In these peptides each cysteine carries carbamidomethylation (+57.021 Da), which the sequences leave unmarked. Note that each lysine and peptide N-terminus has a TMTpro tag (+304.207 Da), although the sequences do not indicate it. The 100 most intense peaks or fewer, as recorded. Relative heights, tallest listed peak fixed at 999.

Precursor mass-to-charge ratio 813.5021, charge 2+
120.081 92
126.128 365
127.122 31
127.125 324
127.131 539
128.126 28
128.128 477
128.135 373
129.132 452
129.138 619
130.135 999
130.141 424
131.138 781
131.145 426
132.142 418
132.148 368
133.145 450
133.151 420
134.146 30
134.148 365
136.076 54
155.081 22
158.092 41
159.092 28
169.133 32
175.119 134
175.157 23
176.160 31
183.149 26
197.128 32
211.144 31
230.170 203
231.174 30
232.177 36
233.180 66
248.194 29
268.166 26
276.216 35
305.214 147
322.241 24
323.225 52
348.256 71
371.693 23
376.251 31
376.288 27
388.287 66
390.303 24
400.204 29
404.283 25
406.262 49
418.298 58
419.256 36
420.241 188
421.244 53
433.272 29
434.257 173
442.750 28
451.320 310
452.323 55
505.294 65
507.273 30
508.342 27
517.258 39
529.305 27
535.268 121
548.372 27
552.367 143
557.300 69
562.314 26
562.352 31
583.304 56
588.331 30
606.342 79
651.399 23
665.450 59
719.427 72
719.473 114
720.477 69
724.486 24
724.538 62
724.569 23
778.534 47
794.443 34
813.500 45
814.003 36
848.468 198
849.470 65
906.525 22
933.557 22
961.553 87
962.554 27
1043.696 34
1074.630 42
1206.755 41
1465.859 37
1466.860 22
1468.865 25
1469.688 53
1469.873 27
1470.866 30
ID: EATLELITK
Certainty: firm
Elemental formula: C61[13C]14H130N12[15N]4O22
Precursor error: -0.0 ppm
Intensity explained: 77%
Bond coverage: 8 of 8
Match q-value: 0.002
Source protein: Protein FAM13B (Fam13b, A0A8I5ZRM9)
Organism: Rattus norvegicus
Precursor neutral mass: 1624.990 Da
Matched peaks: reporter (126.128), reporter (127.122), reporter (127.125), reporter (127.131), reporter (128.126), reporter (128.128), reporter (128.135), reporter (129.132), reporter (129.138), reporter (130.135), reporter (130.141), reporter (131.138), reporter (131.145), reporter (132.142), reporter (132.148), reporter (133.145), reporter (133.151), reporter (134.146), reporter (134.148), tag ion (305.214), a1 (406.262), b1 (434.257), y1 (451.320), y1 isotope (452.323), b2 (505.294), y2 (552.367), b3-H2O (588.331), b3 (606.342), y3 (665.450), b4 (719.427), y4 (778.534), parent++ (813.500), parent++ isotope (814.003), b5 (848.468), b5 isotope (849.470), a6 (933.557), b6 (961.553), b6 isotope (962.554), b7 (1074.630)

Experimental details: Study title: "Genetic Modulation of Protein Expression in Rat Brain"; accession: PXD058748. Taxonomy: Rattus norvegicus. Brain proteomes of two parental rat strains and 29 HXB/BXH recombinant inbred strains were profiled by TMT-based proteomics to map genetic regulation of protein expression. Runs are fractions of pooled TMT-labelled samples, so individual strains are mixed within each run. Digestion enzyme: trypsin. How were the spectra acquired? On Orbitrap Fusion, using HCD.